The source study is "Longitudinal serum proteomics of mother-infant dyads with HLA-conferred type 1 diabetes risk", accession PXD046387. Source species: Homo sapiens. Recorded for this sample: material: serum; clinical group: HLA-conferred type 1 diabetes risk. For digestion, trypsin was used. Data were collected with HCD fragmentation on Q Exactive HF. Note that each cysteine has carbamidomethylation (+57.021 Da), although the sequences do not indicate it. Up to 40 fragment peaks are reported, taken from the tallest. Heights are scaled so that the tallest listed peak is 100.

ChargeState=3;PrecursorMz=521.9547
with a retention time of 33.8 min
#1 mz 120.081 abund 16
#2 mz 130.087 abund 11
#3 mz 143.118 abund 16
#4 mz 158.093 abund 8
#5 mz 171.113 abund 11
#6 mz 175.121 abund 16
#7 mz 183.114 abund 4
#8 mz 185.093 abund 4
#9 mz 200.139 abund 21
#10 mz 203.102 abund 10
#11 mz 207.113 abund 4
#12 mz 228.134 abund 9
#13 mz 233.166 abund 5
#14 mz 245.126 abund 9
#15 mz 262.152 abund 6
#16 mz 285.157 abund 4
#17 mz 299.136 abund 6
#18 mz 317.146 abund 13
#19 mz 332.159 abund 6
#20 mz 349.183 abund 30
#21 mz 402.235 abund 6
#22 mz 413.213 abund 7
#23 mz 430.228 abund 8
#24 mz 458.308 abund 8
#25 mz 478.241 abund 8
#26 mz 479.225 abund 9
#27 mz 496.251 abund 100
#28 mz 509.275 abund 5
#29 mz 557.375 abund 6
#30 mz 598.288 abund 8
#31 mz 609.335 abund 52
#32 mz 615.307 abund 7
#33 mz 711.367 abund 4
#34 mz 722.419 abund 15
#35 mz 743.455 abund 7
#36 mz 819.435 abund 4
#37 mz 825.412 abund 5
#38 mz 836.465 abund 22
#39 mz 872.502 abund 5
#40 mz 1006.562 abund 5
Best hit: TTNIQGINLLFSSR (0.99)
Mass error: +0.4 ppm; Explained intensity: 89%; Bond coverage: 12 of 13; Stretches of unproven order: none
Peaks accounted for:
#1 mz 120.081 abund 16 "imm F"
#2 mz 130.087 abund 11 "?"
#3 mz 143.118 abund 16 "internal-GI-CO"
#4 mz 158.093 abund 8 "y1-NH3"
#5 mz 171.113 abund 11 "internal-GI"
#6 mz 175.121 abund 16 "y1"
#7 mz 183.114 abund 4 "?"
#8 mz 185.093 abund 4 "b2-H2O"
#9 mz 200.139 abund 21 "internal-NI-CO"
#10 mz 203.102 abund 10 "b2"
#11 mz 207.113 abund 4 "?"
#12 mz 228.134 abund 9 "internal-NI"
#13 mz 233.166 abund 5 "?"
#14 mz 245.126 abund 9 "y2-NH3"
#15 mz 262.152 abund 6 "y2"
#16 mz 285.157 abund 4 "internal-GIN"
#17 mz 299.136 abund 6 "b3-H2O"
#18 mz 317.146 abund 13 "b3"
#19 mz 332.159 abund 6 "y3-NH3"
#20 mz 349.183 abund 30 "y3"
#21 mz 402.235 abund 6 "a4"
#22 mz 413.213 abund 7 "internal-NIQG"
#23 mz 430.228 abund 8 "b4"
#24 mz 458.308 abund 8 "?"
#25 mz 478.241 abund 8 "y4-H2O"
#26 mz 479.225 abund 9 "y4-NH3"
#27 mz 496.251 abund 100 "y4"
#28 mz 509.275 abund 5 "?"
#29 mz 557.375 abund 6 "?"
#30 mz 598.288 abund 8 "b6-NH3"
#31 mz 609.335 abund 52 "y5"
#32 mz 615.307 abund 7 "b6"
#33 mz 711.367 abund 4 "b7-NH3"
#34 mz 722.419 abund 15 "y6"
#35 mz 743.455 abund 7 "?"
#36 mz 819.435 abund 4 "y7-NH3"
#37 mz 825.412 abund 5 "b8-NH3"
#38 mz 836.465 abund 22 "y7"
#39 mz 872.502 abund 5 "?"
#40 mz 1006.562 abund 5 "y9"